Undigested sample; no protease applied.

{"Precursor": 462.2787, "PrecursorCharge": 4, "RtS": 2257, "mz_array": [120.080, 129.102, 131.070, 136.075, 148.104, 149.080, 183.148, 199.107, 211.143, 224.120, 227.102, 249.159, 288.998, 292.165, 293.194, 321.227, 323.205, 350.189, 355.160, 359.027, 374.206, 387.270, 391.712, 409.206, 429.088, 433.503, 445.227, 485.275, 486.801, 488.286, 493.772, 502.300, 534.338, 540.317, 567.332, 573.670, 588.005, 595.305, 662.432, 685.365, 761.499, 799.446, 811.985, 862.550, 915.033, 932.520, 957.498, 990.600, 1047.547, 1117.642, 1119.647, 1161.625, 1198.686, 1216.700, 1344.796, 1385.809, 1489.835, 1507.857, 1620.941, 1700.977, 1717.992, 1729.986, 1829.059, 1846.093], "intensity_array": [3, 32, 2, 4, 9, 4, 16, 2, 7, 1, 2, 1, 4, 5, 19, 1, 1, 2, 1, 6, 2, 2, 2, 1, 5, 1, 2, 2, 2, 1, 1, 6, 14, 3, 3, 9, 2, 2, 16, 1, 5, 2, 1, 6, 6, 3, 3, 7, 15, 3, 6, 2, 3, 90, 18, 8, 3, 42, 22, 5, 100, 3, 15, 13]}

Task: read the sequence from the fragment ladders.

The precursor m/z of 462.2787 at charge 4+ translates to a neutral mass of 1845.086 Da.

Take water plus a proton (19.018) as the start and read the y series from the C-terminus:
y ion 387.270: +368.252 = a gap that this step does not resolve
y ion 534.338: +147.068 = F
y ion 662.432: +128.094 = K
y ion 761.499: +99.067 = V
y ion 862.550: +101.051 = T
y ion 990.600: +128.050 = Q
y ion 1119.647: +129.047 = E
y ion 1216.700: +97.053 = P
y ion 1344.796: +128.096 = K
y ion 1507.857: +163.061 = Y
y ion 1620.941: +113.084 = L/I
y ion 1717.992: +97.051 = P
Last y ion to whole peptide (MH+): 128.10 = K

These steps get as far as KPLYKPEQTVKF[368.252], leaving the gaps open. Leu and Ile weigh the same, so both are written L.

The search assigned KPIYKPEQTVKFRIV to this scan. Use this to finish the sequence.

- RIV: calculated 368.254, observed 368.252
The peptide's calculated mass is 1845.088 Da.

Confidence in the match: firm, 99%
Labelled peaks: {"imm F": 120.080, "imm Y": 136.075, "int(PI-CO)": 183.148, "int(PE-CO)": 199.107, "int(PI)": 211.143, "int(PE)": 227.102, "int(YK)": 292.165, "b3-H2O": 321.227, "y5-NH3 2+": 323.205, "int(PEQ)": 355.160, "int(PIY)": 374.206, "y3": 387.270, "b4-NH3": 485.275, "y8-H2O 2+": 486.801, "b4": 502.300, "y4": 534.338, "y5": 662.432, "y6": 761.499, "y7": 862.550, "y8": 990.600, "y9": 1119.647, "y10-H2O": 1198.686, "y10": 1216.700, "y11": 1344.796, "y12-H2O": 1489.835, "y12": 1507.857, "y13": 1620.941, "y14-NH3": 1700.977, "y14": 1717.992, "precursor": 1846.093}